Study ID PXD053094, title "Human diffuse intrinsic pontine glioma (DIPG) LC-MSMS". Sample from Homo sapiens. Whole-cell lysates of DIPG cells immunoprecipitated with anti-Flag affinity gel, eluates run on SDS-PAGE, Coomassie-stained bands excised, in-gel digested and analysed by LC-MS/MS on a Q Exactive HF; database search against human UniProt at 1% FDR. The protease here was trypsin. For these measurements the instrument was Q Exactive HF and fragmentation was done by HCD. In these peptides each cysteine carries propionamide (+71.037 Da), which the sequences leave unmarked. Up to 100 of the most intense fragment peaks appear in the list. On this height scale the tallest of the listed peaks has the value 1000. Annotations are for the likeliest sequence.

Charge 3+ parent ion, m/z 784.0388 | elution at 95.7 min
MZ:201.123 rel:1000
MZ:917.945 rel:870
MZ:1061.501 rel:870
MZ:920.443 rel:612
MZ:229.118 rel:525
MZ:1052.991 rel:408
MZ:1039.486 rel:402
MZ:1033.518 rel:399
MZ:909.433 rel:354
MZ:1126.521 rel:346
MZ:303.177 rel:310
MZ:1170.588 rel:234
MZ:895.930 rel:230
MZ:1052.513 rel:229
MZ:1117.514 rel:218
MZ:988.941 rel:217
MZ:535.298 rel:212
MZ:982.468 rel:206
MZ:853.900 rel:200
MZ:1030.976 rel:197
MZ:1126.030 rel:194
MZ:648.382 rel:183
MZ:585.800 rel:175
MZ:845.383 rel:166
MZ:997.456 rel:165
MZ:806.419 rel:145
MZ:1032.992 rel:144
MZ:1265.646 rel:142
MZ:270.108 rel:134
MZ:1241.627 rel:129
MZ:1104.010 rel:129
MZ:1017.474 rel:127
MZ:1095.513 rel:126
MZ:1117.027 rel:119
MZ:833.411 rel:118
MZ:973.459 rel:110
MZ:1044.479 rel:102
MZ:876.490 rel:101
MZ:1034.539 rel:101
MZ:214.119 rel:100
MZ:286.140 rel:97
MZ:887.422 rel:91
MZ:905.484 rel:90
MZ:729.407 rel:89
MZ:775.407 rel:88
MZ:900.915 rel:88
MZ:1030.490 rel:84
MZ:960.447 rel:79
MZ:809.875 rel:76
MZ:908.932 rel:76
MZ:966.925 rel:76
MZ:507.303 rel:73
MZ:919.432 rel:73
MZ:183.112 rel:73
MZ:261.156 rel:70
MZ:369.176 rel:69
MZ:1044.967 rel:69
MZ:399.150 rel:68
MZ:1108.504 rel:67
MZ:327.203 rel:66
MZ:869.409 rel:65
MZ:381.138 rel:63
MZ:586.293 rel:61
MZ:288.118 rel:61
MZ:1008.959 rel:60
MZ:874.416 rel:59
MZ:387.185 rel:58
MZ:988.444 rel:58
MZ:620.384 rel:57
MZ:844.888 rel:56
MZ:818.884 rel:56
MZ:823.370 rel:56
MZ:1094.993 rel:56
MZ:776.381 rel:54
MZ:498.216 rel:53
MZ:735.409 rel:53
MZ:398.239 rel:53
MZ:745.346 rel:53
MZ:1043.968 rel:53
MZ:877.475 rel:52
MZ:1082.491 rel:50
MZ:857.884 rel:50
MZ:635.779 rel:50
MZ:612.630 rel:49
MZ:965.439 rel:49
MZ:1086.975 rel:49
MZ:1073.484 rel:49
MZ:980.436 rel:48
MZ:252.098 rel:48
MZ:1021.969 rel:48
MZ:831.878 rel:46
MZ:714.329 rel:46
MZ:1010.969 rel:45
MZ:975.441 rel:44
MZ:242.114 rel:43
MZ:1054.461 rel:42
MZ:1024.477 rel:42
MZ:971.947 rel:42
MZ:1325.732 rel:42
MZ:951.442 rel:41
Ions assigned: -
Leading candidate: unknown